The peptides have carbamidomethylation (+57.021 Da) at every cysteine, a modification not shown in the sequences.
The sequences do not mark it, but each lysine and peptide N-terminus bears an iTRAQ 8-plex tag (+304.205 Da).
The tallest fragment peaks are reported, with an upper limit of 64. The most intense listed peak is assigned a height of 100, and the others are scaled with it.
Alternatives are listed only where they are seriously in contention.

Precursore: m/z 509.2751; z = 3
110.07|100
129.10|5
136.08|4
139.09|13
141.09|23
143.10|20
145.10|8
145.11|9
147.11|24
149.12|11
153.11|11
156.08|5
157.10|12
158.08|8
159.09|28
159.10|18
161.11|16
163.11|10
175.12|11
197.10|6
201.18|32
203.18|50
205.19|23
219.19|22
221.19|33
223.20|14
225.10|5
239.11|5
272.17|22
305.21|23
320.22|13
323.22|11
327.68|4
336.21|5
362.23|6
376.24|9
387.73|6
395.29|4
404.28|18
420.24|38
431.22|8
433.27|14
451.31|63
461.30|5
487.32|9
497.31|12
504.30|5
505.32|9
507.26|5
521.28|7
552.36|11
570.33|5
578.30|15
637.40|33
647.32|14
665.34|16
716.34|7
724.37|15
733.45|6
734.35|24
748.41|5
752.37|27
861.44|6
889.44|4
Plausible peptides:
#1 DTGSSHWK	firm, 99%
Mods: only the fixed ones
Calculated monoisotopic mass: 1524.8146 Da
Mass error: -7.3 ppm
Matched intensity: 42%
Bonds covered: 7 of 7
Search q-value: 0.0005
Precursor neutral mass: 1524.803 Da
Order not fixed by the main ion series: none
Identified fragments: y1+ (451.31); y2+ (637.40); y3++ (387.73); b1+ (420.24); b2+ (521.28); b3+ (578.30); b4+ (665.34); b5+ (752.37); b6+ (889.44); b4-H2O+ (647.32); b5-H2O+ (734.35); a5+ (724.37); a6+ (861.44); imm H (110.07); imm W (159.09); whole tag (305.21)

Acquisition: The sample material stems from Sus scrofa domesticus. The sample: run type: fraction series; strain: Duroc x Landrace x Large White crossbred; material: longissimus dorsi skeletal muscle; multiplexed diets: control (1.31% lysine), lysine deficiency (0.83% lysine), lysine rescue, pooled reference; fraction: 10. Peptides were produced with trypsin as the protease. The peptide ions were fragmented by HCD; the mass spectrometer was Orbitrap Fusion.